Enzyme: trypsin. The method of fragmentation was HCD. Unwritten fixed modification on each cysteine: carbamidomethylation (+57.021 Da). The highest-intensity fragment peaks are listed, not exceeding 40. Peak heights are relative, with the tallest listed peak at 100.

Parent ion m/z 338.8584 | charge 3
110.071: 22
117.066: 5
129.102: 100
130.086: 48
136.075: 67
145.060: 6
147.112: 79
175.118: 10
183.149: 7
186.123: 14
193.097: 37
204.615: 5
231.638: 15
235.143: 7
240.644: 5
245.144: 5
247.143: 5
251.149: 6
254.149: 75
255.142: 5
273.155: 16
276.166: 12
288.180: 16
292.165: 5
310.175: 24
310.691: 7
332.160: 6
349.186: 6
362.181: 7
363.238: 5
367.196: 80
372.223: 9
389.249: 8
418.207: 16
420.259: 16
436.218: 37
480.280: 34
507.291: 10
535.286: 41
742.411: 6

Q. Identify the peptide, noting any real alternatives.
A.
1. SGKYVLGYK [99%]

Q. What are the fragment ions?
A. [(117.066, "a2"), (129.102, "y1-18"), (130.086, "y1-17"), (136.075, "immonium Y"), (145.060, "b2"), (147.112, "y1"), (186.123, "int. GK"), (240.644, "y4^2"), (255.142, "b3-18"), (273.155, "b3"), (292.165, "y2-18"), (310.175, "y2"), (349.186, "y3-18"), (367.196, "y3"), (418.207, "b4-18"), (436.218, "b4"), (480.280, "y4"), (507.291, "a5"), (535.286, "b5"), (742.411, "y6")]